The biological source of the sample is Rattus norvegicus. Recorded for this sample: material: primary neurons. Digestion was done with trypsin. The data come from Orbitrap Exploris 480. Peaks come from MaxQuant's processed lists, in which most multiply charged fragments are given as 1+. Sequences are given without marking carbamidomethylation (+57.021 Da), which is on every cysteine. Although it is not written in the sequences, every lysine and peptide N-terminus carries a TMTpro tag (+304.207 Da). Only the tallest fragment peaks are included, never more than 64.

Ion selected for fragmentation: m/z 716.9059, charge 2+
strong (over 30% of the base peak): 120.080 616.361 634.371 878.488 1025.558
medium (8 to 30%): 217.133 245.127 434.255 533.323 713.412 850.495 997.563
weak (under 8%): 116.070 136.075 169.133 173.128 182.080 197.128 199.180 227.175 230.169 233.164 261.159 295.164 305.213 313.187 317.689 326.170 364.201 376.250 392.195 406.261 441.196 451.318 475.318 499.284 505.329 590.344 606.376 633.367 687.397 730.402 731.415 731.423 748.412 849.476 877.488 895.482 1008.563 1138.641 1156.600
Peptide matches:
  EVTPFFIIY | 99%
Modifications: only the fixed ones
Matched intensity: 88%
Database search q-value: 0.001
Order taken from the database: none
Matched peaks: imm. F 120.080; imm. Y 136.075; y1 182.080; II-CO internal 199.180; PF-CO internal 217.133; II internal 227.175; FI-CO internal 233.164; PF internal 245.127; FI internal 261.159; y2 295.164; whole tag 305.213; PFF internal 392.195; a1 406.261; b1 434.255; a2 505.329; b2 533.323; a3 606.376; b3-H2O 616.361; b3 634.371; b4-H2O 713.412; b4 731.423; a5 850.495; b5 878.488; a6 997.563; b6 1025.558; b7 1138.641